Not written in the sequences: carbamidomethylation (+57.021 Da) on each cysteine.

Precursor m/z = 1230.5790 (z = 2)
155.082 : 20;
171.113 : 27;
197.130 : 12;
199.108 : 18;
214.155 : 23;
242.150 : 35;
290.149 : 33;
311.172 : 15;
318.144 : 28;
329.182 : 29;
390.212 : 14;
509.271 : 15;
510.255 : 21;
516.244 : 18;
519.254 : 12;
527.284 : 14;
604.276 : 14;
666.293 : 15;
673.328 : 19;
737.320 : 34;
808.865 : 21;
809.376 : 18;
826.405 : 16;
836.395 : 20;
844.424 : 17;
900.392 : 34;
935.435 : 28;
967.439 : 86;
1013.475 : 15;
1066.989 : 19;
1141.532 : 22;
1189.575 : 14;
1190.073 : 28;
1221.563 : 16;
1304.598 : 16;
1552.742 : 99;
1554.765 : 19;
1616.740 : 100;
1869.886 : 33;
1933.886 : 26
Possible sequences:
- QLSPTPGYPSQYQLYAM[+15.9949]ENTR | 0.99
Molecular formula: C108H162N28O36S
Error: +0.3 ppm
From protein: Nuclear receptor corepressor 1 (Ncor1, Q60974)
Taxon: Mus musculus
Neutral mass: 2459.143 Da
Stretches of unproven order: Q1-L2, P4-T5, P6-Y8, P9-Q11, N19-R21
Peak identities: y(13) 1616.740; y(13)-CH4SO 1552.742; y(16)^2 967.439; b(2) 242.150; y(7) 900.392; y(6) 737.320; y(16)-CH4SO 1869.886; b(3) 329.182; internal-PGY 318.144; internal-PT-CO 171.113; y(16) 1933.886; a(2) 214.155; y(9) 1141.532; y(13)^2 808.865; b(5)-NH3 510.255; internal-PG 155.082; y(7)-CH4SO 836.395; y(6)-CH4SO 673.328; internal-PTPGY 516.244; internal-PT 199.108; b(8) 844.424; precursor-H2O^2 1221.563; b(8)-H2O 826.405; y(10) 1304.598; b(3)-H2O 311.172; b(5)-H2O 509.271; y(5) 666.293; y(8) 1013.475; y(3) 390.212; b(5) 527.284; internal-PSQYQ 604.276; y(4) 519.254

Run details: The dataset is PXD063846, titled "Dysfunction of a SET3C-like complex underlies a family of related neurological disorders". The sample was obtained from Mus musculus. Sample conditions: strain: Flp-In T-REx 293; material: cells; genotype: TBLR1 knockout; treatment: bait: wild-type TBLR1-mCherry. Enzymatic digestion was performed using trypsin. The spectra were recorded with HCD fragmentation.